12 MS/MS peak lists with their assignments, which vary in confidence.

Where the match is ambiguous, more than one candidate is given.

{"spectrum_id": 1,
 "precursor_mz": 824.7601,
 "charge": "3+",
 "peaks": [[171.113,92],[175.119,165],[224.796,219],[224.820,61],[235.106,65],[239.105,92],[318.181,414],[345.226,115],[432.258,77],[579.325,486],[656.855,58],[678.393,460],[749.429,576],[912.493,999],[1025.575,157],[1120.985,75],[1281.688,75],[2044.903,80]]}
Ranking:
1) GIFLSTTDLDEPSAIYAVFSGIR: good
Organism: Nitrososphaera viennensis
Assigned peaks:
171.113 b2
175.119 y1
235.106 internal-YA
318.181 b3
345.226 y3
432.258 y4
579.325 y5
678.393 y6
749.429 y7
912.493 y8
1025.575 y9

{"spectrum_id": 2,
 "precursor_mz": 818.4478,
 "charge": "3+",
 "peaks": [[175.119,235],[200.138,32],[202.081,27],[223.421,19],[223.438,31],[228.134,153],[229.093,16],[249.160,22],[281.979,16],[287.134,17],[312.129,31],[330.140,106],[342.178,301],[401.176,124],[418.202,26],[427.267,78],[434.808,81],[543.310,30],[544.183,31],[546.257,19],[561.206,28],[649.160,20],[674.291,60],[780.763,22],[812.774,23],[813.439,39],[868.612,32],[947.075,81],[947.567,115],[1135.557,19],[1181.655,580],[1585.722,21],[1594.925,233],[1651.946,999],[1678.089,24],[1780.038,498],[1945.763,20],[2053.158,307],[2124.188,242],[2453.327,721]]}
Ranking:
1) NSQAC[+57.0215]LKGPVGESAADVIIVLRR: good
Organism: Nitrososphaera viennensis
Assigned peaks:
175.119 y1
202.081 b2
287.134 internal-SQA
312.129 b3-H2O
330.140 b3
401.176 b4
434.808 y7²⁺
544.183 b5-NH3
561.206 b5
674.291 b6
812.774 p-NH3³⁺
868.612 y7
947.075 y18²⁺
1585.722 b16
1594.925 y15
1651.946 y16
1780.038 y17
2053.158 y19
2124.188 y20
2453.327 p

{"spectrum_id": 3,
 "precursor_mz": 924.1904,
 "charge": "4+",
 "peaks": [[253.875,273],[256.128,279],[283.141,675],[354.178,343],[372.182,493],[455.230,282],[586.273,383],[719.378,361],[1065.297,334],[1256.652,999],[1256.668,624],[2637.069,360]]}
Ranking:
1) AGATATMPVM[+15.9949]DAFWGDRMGQLVDPFGHVWSVATR: speculative
2) AGATATMPVMDAFWGDRM[+15.9949]GQLVDPFGHVWSVATR: speculative
3) AGATATM[+15.9949]PVMDAFWGDRMGQLVDPFGHVWSVATR: speculative
The doubt is over which residue is modified.
Assigned peaks for the first candidate:
283.141 b4-H2O
354.178 b5-H2O
372.182 b5
455.230 b6-H2O
586.273 b7-H2O
719.378 y6
1256.652 y11

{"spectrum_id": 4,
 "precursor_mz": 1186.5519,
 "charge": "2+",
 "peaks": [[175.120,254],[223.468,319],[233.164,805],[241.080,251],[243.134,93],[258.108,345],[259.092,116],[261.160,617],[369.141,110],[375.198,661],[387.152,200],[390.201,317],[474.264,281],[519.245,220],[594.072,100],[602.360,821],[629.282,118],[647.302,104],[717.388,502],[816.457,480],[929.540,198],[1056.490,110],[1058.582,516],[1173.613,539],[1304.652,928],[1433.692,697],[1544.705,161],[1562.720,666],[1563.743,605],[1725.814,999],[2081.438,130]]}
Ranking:
1) FLEEQYEEMDEIVDKVAER: firm
Organism: Nitrososphaera viennensis
Assigned peaks:
175.120 y1
233.164 a2
241.080 internal-EE-H2O
243.134 internal-LE
258.108 internal-EQ
259.092 internal-EE
261.160 b2
369.141 internal-EEQ-H2O
375.198 y3
387.152 internal-EEQ
390.201 b3
474.264 y4
519.245 b4
602.360 y5
647.302 b5
717.388 y6
816.457 y7
929.540 y8
1058.582 y9
1173.613 y10
1304.652 y11
1433.692 y12
1562.720 y13
1725.814 y14

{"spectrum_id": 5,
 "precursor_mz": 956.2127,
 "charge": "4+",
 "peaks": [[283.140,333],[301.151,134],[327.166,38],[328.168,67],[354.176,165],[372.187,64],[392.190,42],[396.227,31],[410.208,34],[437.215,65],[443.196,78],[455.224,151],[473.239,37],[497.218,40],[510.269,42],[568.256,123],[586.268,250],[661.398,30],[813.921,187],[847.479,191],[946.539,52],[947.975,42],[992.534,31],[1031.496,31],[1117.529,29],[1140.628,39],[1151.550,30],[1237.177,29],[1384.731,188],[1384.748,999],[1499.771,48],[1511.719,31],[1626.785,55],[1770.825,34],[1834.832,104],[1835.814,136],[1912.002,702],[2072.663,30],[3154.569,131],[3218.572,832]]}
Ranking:
1) AGATATMPVM[+15.9949]DAFWGDRMGQLVDPFGHVWSVATRK: tentative
2) AGATATMPVMDAFWGDRM[+15.9949]GQLVDPFGHVWSVATRK: tentative
The doubt is over which residue is modified.
Organism: Nitrososphaera viennensis
Assigned peaks for the first candidate:
283.140 b4-H2O
301.151 b4
328.168 internal-MPV
354.176 b5-H2O
372.187 b5
455.224 b6-H2O
473.239 b6
586.268 b7-H2O
661.398 y6
847.479 y7
946.539 y8
1140.628 y10
1384.748 y12
1499.771 y13
1511.719 y26²⁺
3154.569 y28-CH4SO
3218.572 y28

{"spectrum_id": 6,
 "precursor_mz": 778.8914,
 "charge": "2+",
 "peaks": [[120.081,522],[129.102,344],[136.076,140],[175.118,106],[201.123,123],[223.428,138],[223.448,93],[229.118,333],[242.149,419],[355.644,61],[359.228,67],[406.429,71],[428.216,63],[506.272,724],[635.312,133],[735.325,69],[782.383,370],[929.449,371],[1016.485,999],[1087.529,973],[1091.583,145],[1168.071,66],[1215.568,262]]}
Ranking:
1) LDIQASFFEPFSR: firm
Organism: Nitrososphaera viennensis
Assigned peaks:
120.081 imm(F)
175.118 y1
201.123 a2
229.118 b2
242.149 internal-IQ
428.216 internal-DIQA
506.272 y4
635.312 y5
782.383 y6
929.449 y7
1016.485 y8
1087.529 y9
1215.568 y10

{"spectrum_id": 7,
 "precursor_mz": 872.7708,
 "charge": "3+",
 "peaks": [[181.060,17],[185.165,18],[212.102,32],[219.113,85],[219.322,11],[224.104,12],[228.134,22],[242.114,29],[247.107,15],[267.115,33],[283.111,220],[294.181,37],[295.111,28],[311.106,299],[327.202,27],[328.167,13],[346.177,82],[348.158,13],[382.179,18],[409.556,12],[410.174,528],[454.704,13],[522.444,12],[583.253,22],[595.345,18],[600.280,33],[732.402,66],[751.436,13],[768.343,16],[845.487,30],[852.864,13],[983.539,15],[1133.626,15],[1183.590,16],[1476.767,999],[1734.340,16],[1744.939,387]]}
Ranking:
1) M[+15.9949]YVINMGTTIPYSFHLHSTIFK: good
Organism: Nitrososphaera viennensis
Assigned peaks:
228.134 internal-IN
247.107 b2-CH4SO
283.111 a2
294.181 y2
311.106 b2
327.202 internal-VIN
346.177 b3-CH4SO
348.158 internal-PYS
382.179 a3
410.174 b3
595.345 y5
732.402 y6
768.343 b6
845.487 y7
1476.767 y12

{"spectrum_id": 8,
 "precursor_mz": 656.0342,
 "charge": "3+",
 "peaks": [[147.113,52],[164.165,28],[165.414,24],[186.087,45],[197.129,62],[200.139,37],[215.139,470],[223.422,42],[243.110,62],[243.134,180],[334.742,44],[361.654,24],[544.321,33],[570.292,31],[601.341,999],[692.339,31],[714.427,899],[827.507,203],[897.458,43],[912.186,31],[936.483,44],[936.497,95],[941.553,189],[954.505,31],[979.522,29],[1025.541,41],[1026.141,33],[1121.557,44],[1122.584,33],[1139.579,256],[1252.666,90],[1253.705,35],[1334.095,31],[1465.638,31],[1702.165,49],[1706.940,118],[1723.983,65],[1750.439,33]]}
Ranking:
1) EIVDRLNNANLLGGRSPK: good
Organism: Nitrososphaera viennensis
Assigned peaks:
147.113 y1
186.087 internal-NA
215.139 a2
243.134 b2
544.321 y5
570.292 b10²⁺
601.341 y6
714.427 y7
827.507 y8
936.483 b8-H2O
941.553 y9
954.505 b8
1025.541 b9
1121.557 b10-H2O
1139.579 b10
1252.666 b11
1706.940 y16-NH3

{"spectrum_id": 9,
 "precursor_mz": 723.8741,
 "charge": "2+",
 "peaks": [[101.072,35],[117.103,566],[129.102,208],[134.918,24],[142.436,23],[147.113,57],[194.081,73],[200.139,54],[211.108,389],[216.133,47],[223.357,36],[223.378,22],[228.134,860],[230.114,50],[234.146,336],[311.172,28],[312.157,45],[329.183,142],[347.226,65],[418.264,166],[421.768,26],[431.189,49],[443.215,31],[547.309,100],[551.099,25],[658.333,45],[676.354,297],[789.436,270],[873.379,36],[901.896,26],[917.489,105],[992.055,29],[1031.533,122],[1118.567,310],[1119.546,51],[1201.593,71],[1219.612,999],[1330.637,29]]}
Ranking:
1) VQTSNQIEEALSK: firm
Organism: Nitrososphaera viennensis
Assigned peaks:
101.072 imm(Q)
129.102 y1-H2O
147.113 y1
200.139 a2
211.108 b2-NH3
216.133 y2-H2O
228.134 b2
230.114 internal-QT
234.146 y2
311.172 b3-H2O
312.157 b3-NH3
329.183 b3
347.226 y3
418.264 y4
431.189 internal-QTSN
443.215 internal-IEEA
547.309 y5
658.333 y6-H2O
676.354 y6
789.436 y7
917.489 y8
1031.533 y9
1118.567 y10
1201.593 y11-H2O
1219.612 y11
1330.637 y12-NH3

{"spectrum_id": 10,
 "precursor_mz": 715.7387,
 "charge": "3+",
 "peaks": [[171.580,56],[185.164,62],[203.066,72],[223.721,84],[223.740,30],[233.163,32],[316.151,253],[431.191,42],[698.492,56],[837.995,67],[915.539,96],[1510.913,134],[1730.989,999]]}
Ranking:
1) SDLVGYLAGIGLLAESVGVRR: tentative
Assigned peaks:
203.066 b2
316.151 b3
915.539 y18²⁺
1510.913 y15
1730.989 y17

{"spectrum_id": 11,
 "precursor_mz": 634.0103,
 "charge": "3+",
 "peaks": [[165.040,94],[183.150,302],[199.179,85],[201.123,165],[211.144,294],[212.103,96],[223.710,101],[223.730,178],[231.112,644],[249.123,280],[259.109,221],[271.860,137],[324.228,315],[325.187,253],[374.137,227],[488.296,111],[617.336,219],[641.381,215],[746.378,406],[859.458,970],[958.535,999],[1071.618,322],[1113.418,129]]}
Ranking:
1) EFDINPLLVLEEGKGAR: good
Organism: Nitrososphaera viennensis
Assigned peaks:
183.150 internal-PL-CO
211.144 internal-PL
212.103 internal-NP
249.123 a2
259.109 b2-H2O
324.228 internal-PLL
325.187 internal-INP
374.137 b3-H2O
488.296 y5
617.336 y6
641.381 y12²⁺
746.378 y7
859.458 y8
958.535 y9
1071.618 y10

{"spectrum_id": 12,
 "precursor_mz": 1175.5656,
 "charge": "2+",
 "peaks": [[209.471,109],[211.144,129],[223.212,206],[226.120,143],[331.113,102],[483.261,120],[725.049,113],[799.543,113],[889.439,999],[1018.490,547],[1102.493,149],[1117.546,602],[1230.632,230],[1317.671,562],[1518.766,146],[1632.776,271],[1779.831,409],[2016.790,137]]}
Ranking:
1) LPAGMTFDEASLVEPLAC[+57.0215]C[+57.0215]IR: good
Organism: Nitrososphaera viennensis
Assigned peaks:
211.144 b2
226.120 internal-PAG
889.439 y7
1018.490 y8
1102.493 b11-H2O
1117.546 y9
1230.632 y10
1317.671 y11
1632.776 y14
1779.831 y15

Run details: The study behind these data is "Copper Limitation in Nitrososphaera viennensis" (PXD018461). Source species: Nitrososphaera viennensis EN76. Biomass filtered, bead-beating lysis, TRIzol protein extraction, methanol/acetone wash, in-solution Lys-C/trypsin digestion, desalting; 0.5 µg peptides on EASY-Spray C18, label-free DDA HCD on Q Exactive Plus. The sample was digested using trypsin. The spectra were recorded on Q Exactive Plus. The software merged each recognised isotope cluster into one peak at charge 1.